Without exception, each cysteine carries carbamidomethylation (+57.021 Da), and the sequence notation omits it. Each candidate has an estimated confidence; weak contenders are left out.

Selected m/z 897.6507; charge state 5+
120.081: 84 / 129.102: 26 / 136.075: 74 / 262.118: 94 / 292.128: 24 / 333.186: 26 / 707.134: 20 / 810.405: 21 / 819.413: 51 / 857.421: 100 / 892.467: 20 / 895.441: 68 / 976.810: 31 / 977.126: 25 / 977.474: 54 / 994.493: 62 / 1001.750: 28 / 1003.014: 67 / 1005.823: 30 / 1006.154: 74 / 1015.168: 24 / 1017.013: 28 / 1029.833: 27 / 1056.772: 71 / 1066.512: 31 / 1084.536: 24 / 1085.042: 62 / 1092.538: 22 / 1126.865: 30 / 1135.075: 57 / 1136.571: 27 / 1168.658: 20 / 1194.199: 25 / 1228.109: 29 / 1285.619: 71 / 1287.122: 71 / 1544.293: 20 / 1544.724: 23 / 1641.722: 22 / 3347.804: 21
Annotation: 333.186 [y3], 810.405 [y13^2], 1003.014 [y17^2], 1084.536 [y18^2], 1135.075 [y19^2], 1228.109 [y20^2], 1285.619 [y21^2], 857.421 [y21^3], 976.810 [y25^3], 1005.823 [y26^3], 262.118 [b2], 994.493 [y17-NH3^2], 892.467 [b17-H2O^2], 292.128 [int YQ], 120.081 [imm F], 136.075 [imm Y], 1006.154 [y26^3 M+1], 1085.042 [y18^2 M+1]
Peptide call: FNYGSIIKAIYQASGSTIDWTYSQGIKYSFTFELRDTGR
Match probability: 0.90
Not ruled out: none in contention
Calculated mass: 4483.2125 Da | Precursor mass error: +1.0 ppm | Matched intensity: 56% | Bond coverage: 10 of 38 | Organism: Homo sapiens | Neutral mass: 4483.217 Da | Residues whose order the peaks leave open: F1-N2, Y3-A13, G15-I18, S23-I26, K27-D36, T37-R39

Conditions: Organism(s): Homo sapiens. Protein digestion was performed with trypsin. Fragmentation method: HCD.